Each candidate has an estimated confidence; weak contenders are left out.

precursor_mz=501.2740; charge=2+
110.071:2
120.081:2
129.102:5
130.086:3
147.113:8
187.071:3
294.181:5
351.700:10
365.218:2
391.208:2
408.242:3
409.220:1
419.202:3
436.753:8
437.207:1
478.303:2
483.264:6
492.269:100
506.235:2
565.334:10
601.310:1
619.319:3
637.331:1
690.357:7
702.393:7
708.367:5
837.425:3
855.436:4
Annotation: 147.113 -> y1 +K; 294.181 -> y2 +F; 365.218 -> y3 +A; 478.303 -> y4 +L; 565.334 -> y5 +S; 702.393 -> y6 +H; 351.700 -> y6++; 408.242 -> y7++ +L; 436.753 -> y8++ +G; 187.071 -> b2 +EG; 637.331 -> b6; 708.367 -> b7 +A; 855.436 -> b8 +F; 129.102 -> y1-H2O; 130.086 -> y1-NH3; 419.202 -> b4-H2O; 506.235 -> b5-H2O; 619.319 -> b6-H2O; 690.357 -> b7-H2O; 837.425 -> b8-H2O; 492.269 -> precursor-H2O++; 409.220 -> internal HSLA; 110.071 -> H immonium; 120.081 -> F immonium
Best match: EGLHSLAFK
How sure: 0.99
Chemical formula: C46H72N12O13 | Calculated monoisotopic mass: 1000.5342 Da | Cleavages seen: 8 of 8 | Measured neutral mass: 1000.533 Da

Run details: Conditions of this sample: run type: standard. Method used for fragmentation: HCD. No biological sample was used; the peptides were synthesised.